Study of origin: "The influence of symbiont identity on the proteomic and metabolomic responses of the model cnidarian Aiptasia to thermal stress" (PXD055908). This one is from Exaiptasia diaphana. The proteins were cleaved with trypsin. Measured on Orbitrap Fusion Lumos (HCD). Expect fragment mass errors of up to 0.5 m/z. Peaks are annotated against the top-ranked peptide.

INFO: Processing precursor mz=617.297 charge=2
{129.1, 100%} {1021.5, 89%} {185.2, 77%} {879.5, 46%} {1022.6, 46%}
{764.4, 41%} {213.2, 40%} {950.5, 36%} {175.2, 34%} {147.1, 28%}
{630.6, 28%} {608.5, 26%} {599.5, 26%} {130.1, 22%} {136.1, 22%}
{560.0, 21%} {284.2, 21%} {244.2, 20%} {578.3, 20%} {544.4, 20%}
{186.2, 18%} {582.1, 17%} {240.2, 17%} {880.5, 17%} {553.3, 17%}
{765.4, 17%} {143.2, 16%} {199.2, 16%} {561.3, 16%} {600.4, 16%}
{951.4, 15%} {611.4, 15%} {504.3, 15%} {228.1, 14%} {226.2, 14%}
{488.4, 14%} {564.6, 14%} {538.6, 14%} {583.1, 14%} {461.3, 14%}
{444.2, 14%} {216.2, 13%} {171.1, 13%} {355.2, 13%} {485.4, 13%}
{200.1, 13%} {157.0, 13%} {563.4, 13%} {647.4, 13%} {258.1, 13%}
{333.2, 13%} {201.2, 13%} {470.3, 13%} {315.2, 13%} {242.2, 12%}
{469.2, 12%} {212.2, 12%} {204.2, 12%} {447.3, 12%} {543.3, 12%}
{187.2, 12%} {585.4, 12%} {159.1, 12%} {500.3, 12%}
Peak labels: 175.2 = y1+; 333.2 = y3+; 447.3 = y4+; 578.3 = y5+; 764.4 = y7+; 879.5 = y8+; 950.5 = y9+; 1021.5 = y10+; 213.2 = b2+; 284.2 = b3+; 355.2 = b4+; 470.3 = b5+; 244.2 = y2-H2O+; 315.2 = y3-H2O+; 561.3 = y5-NH3+; 185.2 = a2+; 608.5 = p-H2O++; 765.4 = y7+ M+1; 880.5 = y8+ M+1; 951.4 = y9+ M+1; 1022.6 = y10+ M+1
Candidate: VIAADGEMNASR, 99%
Modified residues: none
Chemical formula: C49H84N16O19S
Cleavages seen: 8 of 11
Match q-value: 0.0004
Precursor neutral mass: 1232.579 Da
Order taken from the database: V1-I2, G6-E7, A10-S11